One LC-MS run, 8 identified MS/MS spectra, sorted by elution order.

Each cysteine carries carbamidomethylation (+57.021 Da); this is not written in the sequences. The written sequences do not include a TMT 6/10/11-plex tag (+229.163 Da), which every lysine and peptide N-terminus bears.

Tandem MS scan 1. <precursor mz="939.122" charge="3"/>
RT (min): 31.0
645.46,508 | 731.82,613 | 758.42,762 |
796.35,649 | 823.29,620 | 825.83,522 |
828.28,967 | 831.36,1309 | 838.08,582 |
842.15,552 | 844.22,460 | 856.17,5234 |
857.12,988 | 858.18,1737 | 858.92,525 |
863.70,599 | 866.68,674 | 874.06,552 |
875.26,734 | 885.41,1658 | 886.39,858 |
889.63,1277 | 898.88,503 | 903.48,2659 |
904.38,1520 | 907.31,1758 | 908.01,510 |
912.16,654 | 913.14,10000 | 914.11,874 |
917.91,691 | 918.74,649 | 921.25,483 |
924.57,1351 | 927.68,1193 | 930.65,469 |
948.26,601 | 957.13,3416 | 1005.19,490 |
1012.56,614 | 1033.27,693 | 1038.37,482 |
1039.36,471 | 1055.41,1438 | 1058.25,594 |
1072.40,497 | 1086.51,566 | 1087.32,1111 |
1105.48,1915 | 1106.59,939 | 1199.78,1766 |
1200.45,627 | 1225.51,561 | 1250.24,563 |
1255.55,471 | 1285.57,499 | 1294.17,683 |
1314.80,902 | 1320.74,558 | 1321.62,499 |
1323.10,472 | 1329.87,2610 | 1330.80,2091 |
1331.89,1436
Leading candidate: STPESGDSDKESVGSSSTSNEGGR
Match probability: 0.99
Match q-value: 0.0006 | Neutral mass: 2814.344 Da
Peak identities: {"y11": 1038.37, "y15 2+": 856.17, "y16 2+": 913.14, "y17 2+": 957.13, "y20 2+": 1086.51, "y23 2+": 1250.24, "b7": 903.48, "b9": 1105.48, "b13 2+": 889.63, "b14 2+": 917.91, "b7-H2O": 885.41, "y22 2+ or b20 2+": 1199.78, "b7-H2O isotope": 886.39, "b7 isotope": 904.38, "b9 isotope": 1106.59}

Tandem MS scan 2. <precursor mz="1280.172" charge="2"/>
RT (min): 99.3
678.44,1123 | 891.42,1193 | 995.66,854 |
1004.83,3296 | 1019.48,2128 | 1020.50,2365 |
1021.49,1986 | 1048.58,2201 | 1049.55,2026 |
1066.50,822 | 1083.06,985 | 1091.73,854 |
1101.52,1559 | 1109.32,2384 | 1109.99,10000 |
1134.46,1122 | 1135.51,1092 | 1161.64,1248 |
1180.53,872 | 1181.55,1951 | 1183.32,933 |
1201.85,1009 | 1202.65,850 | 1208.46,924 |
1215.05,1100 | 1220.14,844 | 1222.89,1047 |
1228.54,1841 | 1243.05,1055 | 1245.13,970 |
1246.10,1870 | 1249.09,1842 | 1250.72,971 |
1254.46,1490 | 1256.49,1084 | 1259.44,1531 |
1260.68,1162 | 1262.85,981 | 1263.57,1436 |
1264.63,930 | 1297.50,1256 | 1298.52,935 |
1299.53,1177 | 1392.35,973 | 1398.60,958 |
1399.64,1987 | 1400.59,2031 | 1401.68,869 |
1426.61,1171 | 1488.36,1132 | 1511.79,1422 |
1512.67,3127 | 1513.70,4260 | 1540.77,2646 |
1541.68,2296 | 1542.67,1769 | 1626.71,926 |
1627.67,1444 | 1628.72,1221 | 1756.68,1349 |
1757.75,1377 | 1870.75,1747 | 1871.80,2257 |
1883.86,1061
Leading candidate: IPIHNEDITYDELVLMMQR
Match probability: 0.90
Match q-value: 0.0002 | Neutral mass: 2558.329 Da
Peak identities: {"y5": 678.44, "y8": 1019.48, "y9": 1134.46, "y10": 1297.50, "y11": 1398.60, "y12": 1511.79, "y13": 1626.71, "y18 2+": 1109.32, "b7": 1048.58, "b8": 1161.64, "b9": 1262.85, "b11": 1540.77, "a7": 1020.50, "y10 isotope": 1298.52, "b11 isotope": 1541.68}

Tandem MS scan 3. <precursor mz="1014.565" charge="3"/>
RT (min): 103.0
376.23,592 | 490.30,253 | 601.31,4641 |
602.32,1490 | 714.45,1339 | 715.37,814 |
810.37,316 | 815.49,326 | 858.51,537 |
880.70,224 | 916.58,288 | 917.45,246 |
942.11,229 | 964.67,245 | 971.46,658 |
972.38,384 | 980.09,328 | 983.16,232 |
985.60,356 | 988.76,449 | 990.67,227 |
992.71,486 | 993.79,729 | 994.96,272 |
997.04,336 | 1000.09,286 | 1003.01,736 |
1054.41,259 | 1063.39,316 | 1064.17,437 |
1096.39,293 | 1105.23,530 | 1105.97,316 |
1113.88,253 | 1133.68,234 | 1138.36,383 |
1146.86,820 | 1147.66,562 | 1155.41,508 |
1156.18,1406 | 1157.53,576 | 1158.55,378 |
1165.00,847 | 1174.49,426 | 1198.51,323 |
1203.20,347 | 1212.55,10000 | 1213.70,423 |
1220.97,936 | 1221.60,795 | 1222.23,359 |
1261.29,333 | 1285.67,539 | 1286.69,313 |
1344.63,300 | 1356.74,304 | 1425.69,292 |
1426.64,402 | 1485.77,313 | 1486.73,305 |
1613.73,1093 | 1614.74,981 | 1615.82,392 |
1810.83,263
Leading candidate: GELESILWQAEQPVSQTTTLPQK
Match probability: 0.99
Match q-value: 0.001 | Neutral mass: 3040.673 Da
Peak identities: {"y1": 376.23, "y3": 601.31, "y4": 714.45, "y5": 815.49, "y6": 916.58, "b6": 858.51, "b7": 971.46, "b8": 1157.53, "b9": 1285.67, "b10": 1356.74, "b11": 1485.77, "b12": 1613.73, "b19 2+": 1165.00, "b20 2+": 1220.97, "b20-H2O 2+": 1212.55, "y3 isotope": 602.32, "y4 isotope": 715.37, "b7 isotope": 972.38, "b8 isotope": 1158.55, "b9 isotope": 1286.69, "b11 isotope": 1486.73, "b12 isotope": 1614.74}

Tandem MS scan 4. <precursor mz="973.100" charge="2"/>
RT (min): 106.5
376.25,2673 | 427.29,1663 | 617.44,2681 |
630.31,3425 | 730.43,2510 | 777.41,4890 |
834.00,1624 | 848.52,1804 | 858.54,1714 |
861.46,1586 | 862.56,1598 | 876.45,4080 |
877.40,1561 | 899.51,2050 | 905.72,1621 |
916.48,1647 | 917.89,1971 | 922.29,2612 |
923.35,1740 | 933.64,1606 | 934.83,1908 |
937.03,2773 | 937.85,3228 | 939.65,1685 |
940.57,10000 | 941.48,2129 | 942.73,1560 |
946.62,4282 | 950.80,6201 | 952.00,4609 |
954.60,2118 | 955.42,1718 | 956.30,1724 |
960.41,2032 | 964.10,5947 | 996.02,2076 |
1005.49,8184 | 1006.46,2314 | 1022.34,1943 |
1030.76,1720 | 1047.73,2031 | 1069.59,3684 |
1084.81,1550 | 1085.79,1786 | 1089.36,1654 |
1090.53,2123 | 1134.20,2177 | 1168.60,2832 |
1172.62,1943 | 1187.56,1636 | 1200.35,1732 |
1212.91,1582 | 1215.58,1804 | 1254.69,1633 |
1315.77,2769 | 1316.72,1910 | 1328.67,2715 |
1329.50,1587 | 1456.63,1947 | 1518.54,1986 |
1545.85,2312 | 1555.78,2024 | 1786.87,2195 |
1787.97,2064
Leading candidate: GLTEFVEPIIQIK
Match probability: 0.99
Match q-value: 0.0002 | Neutral mass: 1944.185 Da
Peak identities: {"y1": 376.25, "y3": 617.44, "y4": 730.43, "y6": 940.57, "y7": 1069.59, "y8": 1168.60, "y9": 1315.77, "y11": 1545.85, "b4": 630.31, "b5": 777.41, "b6": 876.45, "b7": 1005.49, "b9": 1215.58, "b10": 1328.67, "b11": 1456.63, "precursor-H2O 2+": 964.10, "b6 isotope": 877.40, "y6 isotope": 941.48, "b7 isotope": 1006.46, "y9 isotope": 1316.72, "b10 isotope": 1329.50}

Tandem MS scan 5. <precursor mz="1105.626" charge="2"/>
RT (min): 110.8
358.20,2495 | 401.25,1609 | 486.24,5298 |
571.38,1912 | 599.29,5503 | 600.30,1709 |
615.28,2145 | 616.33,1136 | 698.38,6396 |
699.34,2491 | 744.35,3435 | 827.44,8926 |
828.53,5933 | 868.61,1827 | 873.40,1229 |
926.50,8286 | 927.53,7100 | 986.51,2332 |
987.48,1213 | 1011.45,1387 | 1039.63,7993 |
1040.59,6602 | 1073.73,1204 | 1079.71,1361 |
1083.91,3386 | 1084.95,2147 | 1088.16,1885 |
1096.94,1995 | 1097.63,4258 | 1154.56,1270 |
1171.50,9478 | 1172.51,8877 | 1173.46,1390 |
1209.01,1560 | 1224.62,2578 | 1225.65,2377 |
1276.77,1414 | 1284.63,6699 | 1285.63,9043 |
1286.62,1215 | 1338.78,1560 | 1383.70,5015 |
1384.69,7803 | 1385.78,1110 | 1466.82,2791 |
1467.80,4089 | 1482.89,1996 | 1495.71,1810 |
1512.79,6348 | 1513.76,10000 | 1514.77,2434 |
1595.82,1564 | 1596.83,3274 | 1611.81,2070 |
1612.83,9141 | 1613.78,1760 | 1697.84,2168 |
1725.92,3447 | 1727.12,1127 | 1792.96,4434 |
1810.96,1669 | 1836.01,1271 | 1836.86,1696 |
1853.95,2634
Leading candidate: QQLVEVIGQLEETLPER
Match probability: 0.99
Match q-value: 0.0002 | Neutral mass: 2209.237 Da
Peak identities: {"y3": 401.25, "y5": 615.28, "y6": 744.35, "y7": 873.40, "y8": 986.51, "y10": 1171.50, "y11": 1284.63, "y12": 1383.70, "y13": 1512.79, "y14": 1611.81, "b1": 358.20, "b2": 486.24, "b3": 599.29, "b4": 698.38, "b5": 827.44, "b6": 926.50, "b7": 1039.63, "b9": 1224.62, "b11": 1466.82, "b12": 1595.82, "y10-NH3": 1154.56, "y13-NH3": 1495.71, "y16-NH3": 1836.01, "b14-NH3": 1792.96, "a3": 571.38, "b3 isotope": 600.30, "y5 isotope": 616.33, "b4 isotope": 699.34, "b5 isotope": 828.53, "y8 isotope": 987.48, "b7 isotope": 1040.59, "y10 isotope": 1172.51, "b9 isotope": 1225.65, "y16-NH3 isotope": 1836.86}

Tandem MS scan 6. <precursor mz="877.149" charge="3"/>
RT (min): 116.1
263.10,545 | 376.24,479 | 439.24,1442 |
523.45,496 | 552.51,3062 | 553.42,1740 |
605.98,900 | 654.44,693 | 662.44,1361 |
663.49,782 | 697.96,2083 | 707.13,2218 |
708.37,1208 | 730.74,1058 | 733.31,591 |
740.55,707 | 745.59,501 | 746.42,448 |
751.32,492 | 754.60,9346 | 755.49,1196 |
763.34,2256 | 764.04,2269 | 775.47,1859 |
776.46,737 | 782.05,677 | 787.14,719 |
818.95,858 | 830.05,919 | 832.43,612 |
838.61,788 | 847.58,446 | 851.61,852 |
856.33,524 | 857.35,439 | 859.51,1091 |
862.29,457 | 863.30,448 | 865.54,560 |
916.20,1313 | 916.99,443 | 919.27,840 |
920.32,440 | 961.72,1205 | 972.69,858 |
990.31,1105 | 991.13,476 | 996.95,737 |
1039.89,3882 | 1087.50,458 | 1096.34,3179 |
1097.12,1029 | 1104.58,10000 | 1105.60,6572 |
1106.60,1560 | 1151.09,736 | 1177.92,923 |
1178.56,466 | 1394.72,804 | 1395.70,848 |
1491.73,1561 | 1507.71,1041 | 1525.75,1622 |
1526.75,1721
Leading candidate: GVYIIGSSGFDSIPADLGVIYTR
Match probability: 0.90
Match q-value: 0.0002 | Neutral mass: 2628.425 Da
Peak identities: {"y3": 439.24, "y6": 708.37, "y10": 1104.58, "b4": 662.44, "b5": 775.47, "b6": 832.43, "b10 2+": 605.98, "b12 2+": 707.13, "b13": 1525.75, "b13 2+": 763.34, "b17 2+": 961.72, "b18 2+": 990.31, "b19 2+": 1039.89, "b20 2+": 1096.34, "b21 2+": 1177.92, "b11-H2O 2+": 654.44, "b12-H2O": 1394.72, "b12-H2O 2+": 697.96, "b13-H2O": 1507.71, "b13-H2O 2+": 754.60, "b15-H2O 2+": 838.61, "y4 or y10 2+": 552.51, "b5 isotope": 776.46, "y10 isotope": 1105.60, "b12-H2O isotope": 1395.70, "b13 isotope": 1526.75}

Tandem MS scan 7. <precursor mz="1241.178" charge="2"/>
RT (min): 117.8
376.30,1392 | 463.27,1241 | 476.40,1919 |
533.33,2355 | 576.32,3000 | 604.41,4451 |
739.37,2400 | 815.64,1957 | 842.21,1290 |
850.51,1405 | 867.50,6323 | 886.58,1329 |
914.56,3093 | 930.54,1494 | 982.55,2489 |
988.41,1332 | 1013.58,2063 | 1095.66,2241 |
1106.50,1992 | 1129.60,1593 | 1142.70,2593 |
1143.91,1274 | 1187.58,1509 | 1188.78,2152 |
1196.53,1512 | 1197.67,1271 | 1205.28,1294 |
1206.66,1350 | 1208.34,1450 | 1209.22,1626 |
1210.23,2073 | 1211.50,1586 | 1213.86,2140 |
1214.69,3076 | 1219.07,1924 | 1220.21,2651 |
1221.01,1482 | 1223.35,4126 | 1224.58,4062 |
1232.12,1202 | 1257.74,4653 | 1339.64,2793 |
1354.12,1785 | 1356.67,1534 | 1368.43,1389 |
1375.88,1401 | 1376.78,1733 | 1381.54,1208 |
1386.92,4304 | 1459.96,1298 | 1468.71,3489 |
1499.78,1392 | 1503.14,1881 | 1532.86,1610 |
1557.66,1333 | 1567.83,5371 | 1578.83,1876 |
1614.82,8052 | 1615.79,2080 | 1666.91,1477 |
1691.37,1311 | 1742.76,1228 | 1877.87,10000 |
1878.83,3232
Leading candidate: VFGAPNVVEDEIDQYLSK
Match probability: 0.99
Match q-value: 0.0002 | Neutral mass: 2480.341 Da
Peak identities: {"y1": 376.30, "y2": 463.27, "y3": 576.32, "y4": 739.37, "y5": 867.50, "y6": 982.55, "y7": 1095.66, "y9": 1339.64, "y10": 1468.71, "y11": 1567.83, "y12": 1666.91, "y14": 1877.87, "b2": 476.40, "b3": 533.33, "b4": 604.41, "b7": 914.56, "b8": 1013.58, "b9": 1142.70, "b10": 1257.74, "b12": 1499.78, "b13": 1614.82, "b14": 1742.76, "y5-NH3": 850.51, "y8-H2O": 1206.66, "a7": 886.58, "precursor-H2O 2+": 1232.12, "b13 isotope": 1615.79, "y14 isotope": 1878.83}

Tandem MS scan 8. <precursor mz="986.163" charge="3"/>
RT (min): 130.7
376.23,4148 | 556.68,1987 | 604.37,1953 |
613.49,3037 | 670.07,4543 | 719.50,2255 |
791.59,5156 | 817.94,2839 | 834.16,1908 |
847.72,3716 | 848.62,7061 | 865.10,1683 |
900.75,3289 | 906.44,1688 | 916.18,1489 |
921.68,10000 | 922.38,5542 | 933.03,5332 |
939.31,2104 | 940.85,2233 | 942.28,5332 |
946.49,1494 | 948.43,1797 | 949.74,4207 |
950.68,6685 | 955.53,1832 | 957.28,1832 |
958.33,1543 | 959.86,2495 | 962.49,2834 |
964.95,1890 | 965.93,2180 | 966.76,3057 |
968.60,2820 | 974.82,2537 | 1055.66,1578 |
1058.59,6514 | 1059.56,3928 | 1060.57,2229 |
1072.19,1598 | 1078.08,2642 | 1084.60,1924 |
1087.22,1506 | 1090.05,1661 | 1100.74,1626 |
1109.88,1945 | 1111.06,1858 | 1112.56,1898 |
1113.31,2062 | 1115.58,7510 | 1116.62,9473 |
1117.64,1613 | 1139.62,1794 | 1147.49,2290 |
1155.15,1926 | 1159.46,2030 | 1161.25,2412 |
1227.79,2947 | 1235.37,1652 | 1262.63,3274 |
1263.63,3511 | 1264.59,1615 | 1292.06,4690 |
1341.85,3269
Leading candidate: ASSDCCMALLQDIFGPLEEDVK
Match probability: 0.90
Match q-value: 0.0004 | Neutral mass: 2955.467 Da
Peak identities: {"y1": 376.23, "y4": 719.50, "y7": 1058.59, "y8": 1115.58, "y9": 1262.63, "b12 2+": 791.59, "b13 2+": 847.72, "b14 2+": 921.68, "b15 2+ or y15-H2O 2+": 949.74, "y7 isotope": 1059.56}

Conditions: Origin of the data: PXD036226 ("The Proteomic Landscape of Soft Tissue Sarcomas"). Derived from Homo sapiens. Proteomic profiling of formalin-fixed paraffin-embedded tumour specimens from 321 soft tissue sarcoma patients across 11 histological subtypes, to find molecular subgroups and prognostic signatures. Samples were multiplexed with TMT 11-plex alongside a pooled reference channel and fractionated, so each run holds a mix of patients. Sample details: material: formalin-fixed paraffin-embedded tumour tissue; clinical group: soft tissue sarcoma; mixed: 10 sarcoma patient samples plus pooled reference; fraction: high-pH fraction 05. The proteins had been digested by trypsin. Tandem mass spectra were obtained on Orbitrap Fusion Lumos by means of CID fragmentation. Fragment tolerance: 0.5 m/z.